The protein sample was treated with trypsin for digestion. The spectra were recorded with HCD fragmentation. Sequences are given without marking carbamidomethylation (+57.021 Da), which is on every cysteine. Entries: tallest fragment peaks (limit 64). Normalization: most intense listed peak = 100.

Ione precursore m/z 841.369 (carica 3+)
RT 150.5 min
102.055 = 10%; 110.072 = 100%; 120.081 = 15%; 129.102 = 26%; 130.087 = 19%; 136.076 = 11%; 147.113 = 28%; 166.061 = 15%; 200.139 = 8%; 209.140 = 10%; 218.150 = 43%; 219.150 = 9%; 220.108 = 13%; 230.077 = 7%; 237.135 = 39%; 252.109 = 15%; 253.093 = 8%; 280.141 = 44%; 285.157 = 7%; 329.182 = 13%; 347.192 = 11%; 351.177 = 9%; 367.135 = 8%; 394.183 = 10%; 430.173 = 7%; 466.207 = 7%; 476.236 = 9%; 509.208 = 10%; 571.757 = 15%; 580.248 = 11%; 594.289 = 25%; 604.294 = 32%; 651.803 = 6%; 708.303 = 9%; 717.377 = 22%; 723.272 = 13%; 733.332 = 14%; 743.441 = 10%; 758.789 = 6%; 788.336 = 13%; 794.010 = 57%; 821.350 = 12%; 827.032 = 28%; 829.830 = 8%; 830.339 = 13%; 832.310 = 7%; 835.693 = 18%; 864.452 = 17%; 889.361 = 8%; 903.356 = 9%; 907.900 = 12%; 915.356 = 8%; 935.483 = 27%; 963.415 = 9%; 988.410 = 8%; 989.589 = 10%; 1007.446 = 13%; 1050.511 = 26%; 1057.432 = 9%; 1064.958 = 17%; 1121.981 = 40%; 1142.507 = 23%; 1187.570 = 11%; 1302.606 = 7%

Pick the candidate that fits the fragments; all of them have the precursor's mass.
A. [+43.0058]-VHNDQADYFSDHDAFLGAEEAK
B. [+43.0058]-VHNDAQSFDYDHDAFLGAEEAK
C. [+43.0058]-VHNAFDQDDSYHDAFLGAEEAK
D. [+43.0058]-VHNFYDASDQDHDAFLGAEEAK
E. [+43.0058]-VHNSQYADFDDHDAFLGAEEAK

Which one? B, [+43.0058]-VHNDAQSFDYDHDAFLGAEEAK. Count of matched b and y ions: 24 for A, 27 for B, 18 for C, 20 for D and 20 for E.

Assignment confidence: firm
Ion assignments: 110.072 (immonium H), 794.010 (y21 3+), 280.141 (b2), 218.150 (y2), 1121.981 (y20 2+), 604.294 (y6), 147.113 (y1), 935.483 (y9), 1050.511 (y10), 129.102 (y1-H2O), 594.289 (y11 2+), 717.377 (y7), 130.087 (y1-NH3), 835.693 (precursor-NH3 3+), 1064.958 (y19 2+), 864.452 (y8), 120.081 (immonium F), 252.109 (internal-HN), 733.332 (y13 2+), 329.182 (y3-H2O), 1007.446 (y18 2+), 830.339 (b14 2+ isotope), 907.900 (y16 2+), 347.192 (y3), 136.076 (immonium Y), 1187.570 (y11), 580.248 (b5), 394.183 (b3), 509.208 (b4), 102.055 (immonium E), 1057.432 (b9), 963.415 (y17-NH3 2+), 476.236 (y4), 903.356 (b15 2+), 708.303 (b6), 200.139 (y2-H2O), 988.410 (b17 2+), 253.093 (internal-DH), 367.135 (internal-HND), 829.830 (b14 2+), 1302.606 (y12), 230.077 (internal-ND), 651.803 (y12 2+)